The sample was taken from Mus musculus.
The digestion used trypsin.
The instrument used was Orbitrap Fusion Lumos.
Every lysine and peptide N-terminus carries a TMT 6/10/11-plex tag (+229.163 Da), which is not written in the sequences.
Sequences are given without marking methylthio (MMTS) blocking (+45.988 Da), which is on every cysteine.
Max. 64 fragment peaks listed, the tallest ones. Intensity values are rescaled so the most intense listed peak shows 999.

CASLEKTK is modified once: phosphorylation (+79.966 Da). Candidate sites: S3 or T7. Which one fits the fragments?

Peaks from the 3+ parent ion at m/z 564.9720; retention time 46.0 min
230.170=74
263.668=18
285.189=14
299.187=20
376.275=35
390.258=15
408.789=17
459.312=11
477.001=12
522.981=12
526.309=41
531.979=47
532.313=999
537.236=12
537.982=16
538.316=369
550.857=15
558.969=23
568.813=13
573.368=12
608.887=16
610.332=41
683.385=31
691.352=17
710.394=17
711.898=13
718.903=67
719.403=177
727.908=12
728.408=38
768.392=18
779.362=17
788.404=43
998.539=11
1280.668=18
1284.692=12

Result: site T7, CASLEKT[Phospho]K. b3 at 537.236, b6++ at 568.813 and b5 at 779.362: consistent with T7, not with S3.

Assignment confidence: 99%
Ions assigned: cleaved tag 230.170 | y1 376.275 | y3-H3PO4++ 408.789 | y2-H3PO4 459.312 | p-H3PO4+++ 532.313 | b3 537.236 | p-H2O+++ 558.969 | b6++ 568.813 | y6-H3PO4++ 573.368 | y7-H3PO4++ 608.887 | b7-H3PO4++ 610.332 | b5 779.362